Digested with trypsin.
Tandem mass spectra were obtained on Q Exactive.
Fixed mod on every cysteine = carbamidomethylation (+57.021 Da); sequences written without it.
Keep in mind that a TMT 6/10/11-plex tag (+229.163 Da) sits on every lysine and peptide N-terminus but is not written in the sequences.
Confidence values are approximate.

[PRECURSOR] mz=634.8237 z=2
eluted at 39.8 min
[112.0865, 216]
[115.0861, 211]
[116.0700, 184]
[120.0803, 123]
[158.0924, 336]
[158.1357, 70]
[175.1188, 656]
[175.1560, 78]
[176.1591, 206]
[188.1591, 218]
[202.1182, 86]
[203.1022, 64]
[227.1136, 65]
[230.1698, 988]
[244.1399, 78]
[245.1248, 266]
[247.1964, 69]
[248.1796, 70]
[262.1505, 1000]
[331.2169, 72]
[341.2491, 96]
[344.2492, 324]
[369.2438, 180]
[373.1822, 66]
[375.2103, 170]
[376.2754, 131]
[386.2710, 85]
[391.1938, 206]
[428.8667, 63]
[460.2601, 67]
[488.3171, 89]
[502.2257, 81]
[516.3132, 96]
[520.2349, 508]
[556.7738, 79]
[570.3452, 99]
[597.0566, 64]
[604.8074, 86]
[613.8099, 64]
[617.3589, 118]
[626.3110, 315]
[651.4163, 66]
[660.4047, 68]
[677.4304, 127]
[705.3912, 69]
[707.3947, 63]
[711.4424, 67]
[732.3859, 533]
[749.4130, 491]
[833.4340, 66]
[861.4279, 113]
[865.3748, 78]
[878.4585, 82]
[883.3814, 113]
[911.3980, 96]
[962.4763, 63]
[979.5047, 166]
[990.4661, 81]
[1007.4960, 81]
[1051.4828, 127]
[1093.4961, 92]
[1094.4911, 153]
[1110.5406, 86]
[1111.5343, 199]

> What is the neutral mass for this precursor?
That works out to 1267.633 Da: (m/z − 1.00728) × 2.

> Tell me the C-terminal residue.
Arginine (R)

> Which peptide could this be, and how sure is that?
RFTDEESR
Confidence: 0.99
Alternative assignments: none

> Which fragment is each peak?
175.1188 = y1 | 262.1505 = y2 | 391.1938 = y3 | 520.2349 = y4 | 883.3814 = y7 | 386.2710 = b1 | 749.4130 = b4 | 375.2103 = b4^2+ | 878.4585 = b5 | 1007.4960 = b6 | 158.0924 = y1-17 | 244.1399 = y2-18 | 245.1248 = y2-17 | 373.1822 = y3-18 | 502.2257 = y4-18 | 865.3748 = y7-18 | 516.3132 = b2-17 | 617.3589 = b3-17 | 732.3859 = b4-17 | 861.4279 = b5-17 | 990.4661 = b6-17 | 979.5047 = a6 | 626.3110 = p-17^2+ | 112.0865 = immonium R-17 | 120.0803 = immonium F | 230.1698 = whole tag

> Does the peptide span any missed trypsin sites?
missed=1; after R1.

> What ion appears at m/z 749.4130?
The peak at m/z 749.4130 belongs to b4, i.e. the first 4 residues (RFTD), charge 1+.